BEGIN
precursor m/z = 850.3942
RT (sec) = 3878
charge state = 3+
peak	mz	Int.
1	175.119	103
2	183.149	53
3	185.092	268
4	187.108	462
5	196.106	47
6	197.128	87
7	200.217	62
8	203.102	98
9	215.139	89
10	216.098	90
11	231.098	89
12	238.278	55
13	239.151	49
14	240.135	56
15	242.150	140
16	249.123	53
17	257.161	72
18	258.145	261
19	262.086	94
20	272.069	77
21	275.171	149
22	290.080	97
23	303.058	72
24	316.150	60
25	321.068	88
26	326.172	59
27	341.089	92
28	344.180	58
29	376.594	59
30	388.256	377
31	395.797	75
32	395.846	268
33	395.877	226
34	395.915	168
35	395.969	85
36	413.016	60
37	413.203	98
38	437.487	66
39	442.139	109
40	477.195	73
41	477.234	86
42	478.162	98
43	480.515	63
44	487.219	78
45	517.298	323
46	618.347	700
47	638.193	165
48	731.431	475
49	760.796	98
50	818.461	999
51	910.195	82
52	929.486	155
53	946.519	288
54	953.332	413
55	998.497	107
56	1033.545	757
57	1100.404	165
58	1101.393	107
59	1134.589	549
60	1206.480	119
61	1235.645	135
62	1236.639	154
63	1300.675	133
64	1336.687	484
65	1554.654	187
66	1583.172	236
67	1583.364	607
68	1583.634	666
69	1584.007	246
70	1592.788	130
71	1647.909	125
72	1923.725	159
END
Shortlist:
  SVEC[Carbamidomethyl]C[Carbamidomethyl]TTDFITTTSQSITELQK (0.99)
Modifications: carbamidomethylation on C4 and carbamidomethylation on C5
Theoretical neutral mass: 2548.1673 Da
Error: -2.6 ppm
Explained intensity: 62%
Residues the ladder does not order: S1-V2, C4-D8, Q21-K22
Ion assignments: 185.092 [internal TT-H2O], 187.108 [b2], 197.128 [internal IT-H2O], 203.102 [internal TT], 215.139 [internal IT], 216.098 [internal SQ], 231.098 [internal TE], 242.150 [internal LQ], 257.161 [y2-H2O], 258.145 [y2-NH3], 262.086 [internal C[Carbamidomethyl]T], 272.069 [internal EC[Carbamidomethyl]-H2O], 275.171 [y2], 290.080 [internal EC[Carbamidomethyl]], 316.150 [b3], 321.068 [internal C[Carbamidomethyl]C[Carbamidomethyl]], 326.172 [internal ITE-H2O], 344.180 [internal ITE], 388.256 [y3], 477.234 [internal TDFI], 478.162 [internal C[Carbamidomethyl]TTD], 517.298 [y4], 618.347 [y5], 731.431 [y6], 818.461 [y7], 929.486 [y8-NH3], 946.519 [y8], 953.332 [b8], 1033.545 [y9], 1100.404 [b9], 1134.589 [y10], 1235.645 [y11], 1236.639 [y11 13C], 1336.687 [y12]

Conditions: Material from Schistosoma mansoni was analysed. Digestion was done with trypsin.